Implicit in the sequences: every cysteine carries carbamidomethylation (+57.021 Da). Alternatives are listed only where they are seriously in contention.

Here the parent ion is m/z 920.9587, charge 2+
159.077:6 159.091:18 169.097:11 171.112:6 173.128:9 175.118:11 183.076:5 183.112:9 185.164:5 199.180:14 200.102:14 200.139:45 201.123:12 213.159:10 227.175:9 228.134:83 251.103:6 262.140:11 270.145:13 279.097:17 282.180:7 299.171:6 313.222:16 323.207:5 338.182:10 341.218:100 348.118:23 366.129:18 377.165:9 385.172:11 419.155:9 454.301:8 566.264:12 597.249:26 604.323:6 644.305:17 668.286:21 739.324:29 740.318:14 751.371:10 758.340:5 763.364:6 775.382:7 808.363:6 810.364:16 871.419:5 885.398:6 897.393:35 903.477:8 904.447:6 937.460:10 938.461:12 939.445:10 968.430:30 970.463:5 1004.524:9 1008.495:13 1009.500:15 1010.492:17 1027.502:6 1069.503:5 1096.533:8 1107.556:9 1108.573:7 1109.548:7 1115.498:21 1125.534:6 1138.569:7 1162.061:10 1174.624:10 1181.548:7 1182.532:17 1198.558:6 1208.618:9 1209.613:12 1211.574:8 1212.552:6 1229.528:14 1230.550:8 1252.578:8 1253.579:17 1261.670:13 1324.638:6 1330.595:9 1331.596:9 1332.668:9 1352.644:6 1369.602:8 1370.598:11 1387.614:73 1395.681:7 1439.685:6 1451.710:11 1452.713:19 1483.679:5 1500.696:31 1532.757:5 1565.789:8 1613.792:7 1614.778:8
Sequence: NLLIGTNFASAAAGYDDK (confident)
Chemical formula: C81H125N21O28 | Theoretical neutral mass: 1839.9003 Da | Mass error: +1.4 ppm | Matched intensity: 50% | Cleavages seen: 13 of 17 | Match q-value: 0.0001 | Residues the ladder does not order: N1-L2, T6-N7, G14-Y15, D17-K18
Ions assigned:
ion	m/z
int(GT)	159.077
int(IG)	171.112
int(LL-28)	199.180
int(AAG)	200.102
a(2)	200.139
int(LL)	227.175
b(2)	228.134
int(YD-28)	251.103
y(2)	262.140
int(YD)	279.097
a(3)	313.222
b(3)-18	323.207
b(3)	341.218
y(3)	377.165
b(4)	454.301
y(5)	597.249
y(6)	668.286
y(7)	739.324
y(8)	810.364
y(9)	897.393
y(10)	968.430
y(11)	1115.498
y(13)	1330.595
y(13) isotope	1331.596
y(14)-18	1369.602
y(14)-18 isotope	1370.598
y(14)	1387.614
y(15)-17	1483.679
y(15)	1500.696

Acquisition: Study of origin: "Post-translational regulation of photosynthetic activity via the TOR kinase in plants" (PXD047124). This one is from Nicotiana benthamiana. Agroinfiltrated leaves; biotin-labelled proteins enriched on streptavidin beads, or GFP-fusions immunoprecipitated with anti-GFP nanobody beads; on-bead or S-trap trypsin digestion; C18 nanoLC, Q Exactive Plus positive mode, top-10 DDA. The sample: material: leaf; treatment: biotin labelling; time: 2 h; extract: streptavidin enrichment of biotinylated proteins. Cleavage enzyme: trypsin. Frag. method: HCD.